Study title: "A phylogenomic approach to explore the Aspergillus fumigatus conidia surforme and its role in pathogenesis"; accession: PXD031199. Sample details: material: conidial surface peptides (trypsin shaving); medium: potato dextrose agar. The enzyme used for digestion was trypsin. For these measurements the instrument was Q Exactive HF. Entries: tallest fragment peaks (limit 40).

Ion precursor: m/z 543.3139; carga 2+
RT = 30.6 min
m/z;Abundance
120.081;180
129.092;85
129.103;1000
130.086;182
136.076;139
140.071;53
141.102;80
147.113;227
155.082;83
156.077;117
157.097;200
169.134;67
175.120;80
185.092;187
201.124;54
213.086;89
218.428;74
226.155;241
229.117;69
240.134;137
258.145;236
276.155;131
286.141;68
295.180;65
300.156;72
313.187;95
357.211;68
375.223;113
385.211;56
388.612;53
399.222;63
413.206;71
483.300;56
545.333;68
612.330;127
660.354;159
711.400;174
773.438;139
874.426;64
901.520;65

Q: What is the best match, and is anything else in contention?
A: KPSVVAEVEK
ID confidence: very strong

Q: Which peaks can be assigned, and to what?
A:
147.113 y1 +K
276.155 y2 +E
375.223 y3 +V
773.438 y7
226.155 b2 +KP
313.187 b3 +S
711.400 b7
129.103 y1-H2O
130.086 y1-NH3
258.145 y2-H2O
357.211 y3-H2O
295.180 b3-H2O
300.156 internal VAE
399.222 internal VVAE